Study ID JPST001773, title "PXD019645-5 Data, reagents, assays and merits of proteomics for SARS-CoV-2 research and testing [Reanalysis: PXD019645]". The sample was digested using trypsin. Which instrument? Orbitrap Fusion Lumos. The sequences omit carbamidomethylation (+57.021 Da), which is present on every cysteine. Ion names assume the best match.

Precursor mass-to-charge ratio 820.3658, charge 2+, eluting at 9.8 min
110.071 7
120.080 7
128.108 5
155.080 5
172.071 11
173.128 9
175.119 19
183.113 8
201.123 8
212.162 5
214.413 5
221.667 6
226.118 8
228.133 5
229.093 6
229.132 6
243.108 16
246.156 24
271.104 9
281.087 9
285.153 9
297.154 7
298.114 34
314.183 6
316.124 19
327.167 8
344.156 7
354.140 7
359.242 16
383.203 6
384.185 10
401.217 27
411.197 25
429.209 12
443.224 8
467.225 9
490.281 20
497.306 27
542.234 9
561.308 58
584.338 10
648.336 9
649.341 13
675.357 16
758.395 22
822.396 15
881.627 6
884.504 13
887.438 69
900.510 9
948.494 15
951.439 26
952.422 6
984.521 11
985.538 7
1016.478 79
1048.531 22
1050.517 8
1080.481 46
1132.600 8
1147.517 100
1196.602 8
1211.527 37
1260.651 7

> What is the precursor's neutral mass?
Applying (m/z − 1.00728) × 2 yields 1638.717 Da.

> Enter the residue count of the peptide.
Residue count: 16.

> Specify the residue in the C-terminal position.
Arginine (R).

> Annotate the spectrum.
[(172.071, "GGG internal"), (175.119, "y1+"), (228.133, "GGL internal"), (229.093, "GGGG internal"), (229.132, "y2-NH3+"), (246.156, "y2+"), (285.153, "GGGL internal"), (298.114, "b5-H2O+"), (316.124, "b5+"), (359.242, "y3+"), (401.217, "a6+"), (411.197, "b6-H2O+"), (429.209, "b6+"), (490.281, "y4+"), (542.234, "b7-H2O+"), (675.357, "y6+"), (758.395, "y7-CH4SO+"), (822.396, "y7+"), (887.438, "y8-CH4SO+"), (951.439, "y8+"), (1016.478, "y9-CH4SO+"), (1080.481, "y9+"), (1147.517, "y10-CH4SO+"), (1211.527, "y10+")]

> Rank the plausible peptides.
SGGGGLMEEM[+15.9949]NAMLAR
Match probability: 0.99
Next best: n/a

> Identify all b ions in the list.
b5 and b6.

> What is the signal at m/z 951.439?
m/z 951.439 = y8+; the last 8 residues (EMNAMLAR), charge 1+.